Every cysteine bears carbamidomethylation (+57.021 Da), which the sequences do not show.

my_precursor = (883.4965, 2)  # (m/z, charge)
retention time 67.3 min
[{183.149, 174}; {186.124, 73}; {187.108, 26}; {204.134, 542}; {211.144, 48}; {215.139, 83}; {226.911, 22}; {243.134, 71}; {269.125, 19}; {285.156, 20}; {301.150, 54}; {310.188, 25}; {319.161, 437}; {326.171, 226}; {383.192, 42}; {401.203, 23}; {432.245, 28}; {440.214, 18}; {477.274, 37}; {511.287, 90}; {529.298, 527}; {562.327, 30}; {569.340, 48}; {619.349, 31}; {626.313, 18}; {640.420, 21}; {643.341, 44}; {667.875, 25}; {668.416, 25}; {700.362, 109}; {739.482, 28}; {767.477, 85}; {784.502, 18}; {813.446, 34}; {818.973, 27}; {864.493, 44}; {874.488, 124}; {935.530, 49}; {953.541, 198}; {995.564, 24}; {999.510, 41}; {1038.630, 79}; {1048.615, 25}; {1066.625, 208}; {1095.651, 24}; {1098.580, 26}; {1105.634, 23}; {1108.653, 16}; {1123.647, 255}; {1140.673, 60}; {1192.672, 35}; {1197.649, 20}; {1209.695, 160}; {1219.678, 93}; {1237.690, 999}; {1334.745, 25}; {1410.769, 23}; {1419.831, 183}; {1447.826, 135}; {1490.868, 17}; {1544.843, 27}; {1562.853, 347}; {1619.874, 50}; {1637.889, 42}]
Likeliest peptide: ELLGRVVDALGNPIDGK, 99%
Modified residues: none | Elemental formula: C77H132N22O25 | Monoisotopic mass: 1764.9734 Da | Error: +2.9 ppm | Matched intensity: 95% | Bond coverage: 14 of 16 | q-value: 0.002 | Stretches of unproven order: G4-R5, D8-A9
Fragment matches: 204.134 -> y2, 319.161 -> y3, 432.245 -> y4, 529.298 -> y5, 643.341 -> y6, 700.362 -> y7, 813.446 -> y8, 999.510 -> y10, 1098.580 -> y11, 1197.649 -> y12, 1410.769 -> y14, 818.973 -> y16 2+, 243.134 -> b2, 569.340 -> b5, 767.477 -> b7, 953.541 -> b9, 477.274 -> b9 2+, 1066.625 -> b10, 1123.647 -> b11, 562.327 -> b11 2+, 1237.690 -> b12, 619.349 -> b12 2+, 1334.745 -> b13, 667.875 -> b13 2+, 1447.826 -> b14, 1562.853 -> b15, 1619.874 -> b16, 186.124 -> y2-H2O, 187.108 -> y2-NH3, 301.150 -> y3-H2O, 511.287 -> y5-H2O, 626.313 -> y6-NH3, 864.493 -> b8-H2O, 935.530 -> b9-H2O, 1048.615 -> b10-H2O, 1105.634 -> b11-H2O, 1219.678 -> b12-H2O, 1544.843 -> b15-H2O, 215.139 -> a2, 739.482 -> a7, 1038.630 -> a10, 1095.651 -> a11, 1209.695 -> a12, 1419.831 -> a14, 874.488 -> p-H2O 2+, 183.149 -> int. PI-CO, 211.144 -> int. PI, 269.125 -> int. GNP, 285.156 -> int. LGN, 326.171 -> int. PID, 383.192 -> int. PIDG, 440.214 -> int. NPID

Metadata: enzyme=trypsin. Note that the data were acquired on Orbitrap Exploris 480 with HCD fragmentation.